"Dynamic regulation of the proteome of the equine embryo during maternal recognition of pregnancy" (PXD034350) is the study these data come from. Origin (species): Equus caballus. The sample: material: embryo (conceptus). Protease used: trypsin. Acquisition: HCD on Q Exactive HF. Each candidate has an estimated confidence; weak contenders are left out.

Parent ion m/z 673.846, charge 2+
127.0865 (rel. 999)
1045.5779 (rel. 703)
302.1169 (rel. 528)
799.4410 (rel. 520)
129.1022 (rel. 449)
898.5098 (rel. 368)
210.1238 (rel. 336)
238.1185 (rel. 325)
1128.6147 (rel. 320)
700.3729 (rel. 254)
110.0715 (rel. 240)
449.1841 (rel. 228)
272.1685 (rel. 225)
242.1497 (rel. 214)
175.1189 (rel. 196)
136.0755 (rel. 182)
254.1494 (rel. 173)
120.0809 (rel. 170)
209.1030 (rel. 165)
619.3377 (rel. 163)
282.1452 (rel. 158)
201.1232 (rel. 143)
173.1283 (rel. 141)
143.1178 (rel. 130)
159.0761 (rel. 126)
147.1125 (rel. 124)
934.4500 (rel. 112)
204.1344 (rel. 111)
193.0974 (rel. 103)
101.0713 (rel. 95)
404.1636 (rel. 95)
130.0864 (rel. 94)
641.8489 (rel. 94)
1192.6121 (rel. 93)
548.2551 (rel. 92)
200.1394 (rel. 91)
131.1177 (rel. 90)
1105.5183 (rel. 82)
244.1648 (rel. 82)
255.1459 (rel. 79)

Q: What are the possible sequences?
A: (cam)-PM(ox)FVVNTNVPR (highly likely, 85%)

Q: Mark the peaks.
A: a(1)+ = 127.09 | y(9)+ = 1045.58 | b(2)+ = 302.12 | y(7)+ = 799.44 | y(8)+ = 898.51 | b(2)-CH4SO+ = 238.12 | y(10)-CH4SO+ = 1128.61 | y(6)+ = 700.37 | b(3)+ = 449.18 | y(2)+ = 272.17 | y(1)+ = 175.12 | imm F = 120.08 | parent-CH4SO++ = 641.85 | y(10)+ = 1192.61 | b(4)+ = 548.26 | y(2)-NH3+ = 255.15

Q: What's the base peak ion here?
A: m/z 127.0865 represents a(1)+, namely the first residue (P), charge 1+, minus CO.

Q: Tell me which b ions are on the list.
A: b2, b3 and b4.

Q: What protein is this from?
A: Macrophage migration inhibitory factor (MIF, F6S243), residues 2 to 12.